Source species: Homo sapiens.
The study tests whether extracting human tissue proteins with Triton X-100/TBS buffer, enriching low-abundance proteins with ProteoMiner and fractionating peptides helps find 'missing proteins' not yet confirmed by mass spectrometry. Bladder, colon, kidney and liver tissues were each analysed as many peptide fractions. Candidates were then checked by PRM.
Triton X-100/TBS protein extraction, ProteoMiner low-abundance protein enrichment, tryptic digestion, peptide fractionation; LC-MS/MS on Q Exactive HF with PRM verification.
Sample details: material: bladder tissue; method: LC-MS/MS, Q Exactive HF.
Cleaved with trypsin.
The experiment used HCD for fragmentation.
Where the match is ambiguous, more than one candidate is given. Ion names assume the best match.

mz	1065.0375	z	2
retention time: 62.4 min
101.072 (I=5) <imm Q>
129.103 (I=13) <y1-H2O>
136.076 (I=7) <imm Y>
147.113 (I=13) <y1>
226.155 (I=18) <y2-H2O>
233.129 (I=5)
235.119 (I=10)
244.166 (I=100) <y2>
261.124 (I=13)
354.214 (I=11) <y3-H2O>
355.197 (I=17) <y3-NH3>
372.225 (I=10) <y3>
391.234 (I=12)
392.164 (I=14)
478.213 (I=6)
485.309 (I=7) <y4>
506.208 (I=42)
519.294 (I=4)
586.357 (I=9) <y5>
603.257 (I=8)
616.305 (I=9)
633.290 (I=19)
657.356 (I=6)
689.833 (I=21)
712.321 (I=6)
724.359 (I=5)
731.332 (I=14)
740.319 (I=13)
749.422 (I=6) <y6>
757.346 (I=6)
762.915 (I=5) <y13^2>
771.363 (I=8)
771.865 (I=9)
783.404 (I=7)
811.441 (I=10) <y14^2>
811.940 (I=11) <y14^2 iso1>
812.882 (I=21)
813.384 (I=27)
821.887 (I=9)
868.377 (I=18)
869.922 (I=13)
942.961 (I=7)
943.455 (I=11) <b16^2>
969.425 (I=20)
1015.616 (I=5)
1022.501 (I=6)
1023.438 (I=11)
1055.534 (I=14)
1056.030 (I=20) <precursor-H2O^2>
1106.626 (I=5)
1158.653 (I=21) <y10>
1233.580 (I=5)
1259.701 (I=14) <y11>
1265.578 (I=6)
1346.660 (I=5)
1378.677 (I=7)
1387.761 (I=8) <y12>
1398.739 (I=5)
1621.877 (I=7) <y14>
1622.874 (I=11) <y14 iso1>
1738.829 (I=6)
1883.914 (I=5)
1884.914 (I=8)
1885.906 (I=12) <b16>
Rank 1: (+42.01)-YGMNPHQTPAQLYTLQPK (90%)
PTMs: acetylation on the N-terminus
Molecular formula: C96H145N25O28S
Monoisotopic mass: 2128.0412 Da
Mass error: +9.1 ppm
Species: Homo sapiens
Measured neutral mass: 2128.060 Da
Likely co-fragmented peptide: KRSEDDYEPIITYQFPK, charge 2, m/z 1065.03; its peaks: y3 391.234, y4 519.294, b5 616.305, b6 731.332, y6 783.404, b8 1023.438, y9 1106.626, b10 1233.580, b11 1346.660, y11 1398.739, b14 1738.829